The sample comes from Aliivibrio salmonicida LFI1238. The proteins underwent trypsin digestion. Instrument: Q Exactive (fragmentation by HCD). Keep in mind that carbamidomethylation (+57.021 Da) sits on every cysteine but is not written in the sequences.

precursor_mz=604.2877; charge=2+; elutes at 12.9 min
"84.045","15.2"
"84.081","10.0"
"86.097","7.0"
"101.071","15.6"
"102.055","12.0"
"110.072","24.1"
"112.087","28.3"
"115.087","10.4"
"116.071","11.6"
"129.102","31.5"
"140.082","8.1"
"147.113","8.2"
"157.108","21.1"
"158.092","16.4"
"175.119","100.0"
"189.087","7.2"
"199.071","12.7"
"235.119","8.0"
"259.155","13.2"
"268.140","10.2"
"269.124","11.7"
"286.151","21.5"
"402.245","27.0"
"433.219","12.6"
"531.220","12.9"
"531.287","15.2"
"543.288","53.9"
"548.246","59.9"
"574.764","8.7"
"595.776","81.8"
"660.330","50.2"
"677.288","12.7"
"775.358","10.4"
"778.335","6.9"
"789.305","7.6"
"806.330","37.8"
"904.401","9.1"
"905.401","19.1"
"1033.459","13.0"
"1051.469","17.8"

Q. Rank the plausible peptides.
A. RFEDEEVQR
Assignment confidence: 0.99

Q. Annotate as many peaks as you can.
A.
175.12 y1
402.25 y3
531.29 y4
660.33 y5
775.36 y6
904.40 y7
1051.47 y8
433.22 b3
548.25 b4
677.29 b5
806.33 b6
905.40 b7
1033.46 b8
157.11 y1-H2O
158.09 y1-NH3
286.15 y2-NH3
531.22 b4-NH3
789.31 b6-NH3
778.34 a6
595.78 p-NH3++
84.05 Imm-E-H2O
101.07 Imm-Q
102.06 Imm-E
112.09 Imm-R-NH3

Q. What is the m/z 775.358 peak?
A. The ion y6 accounts for m/z 775.358: the last 6 residues (DEEVQR), charge 1+.

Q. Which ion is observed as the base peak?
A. That's y1 at m/z 175.119, in other words the last residue (R), charge 1+.

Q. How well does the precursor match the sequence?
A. Error -1.7 ppm vs. calculated m/z 604.2887.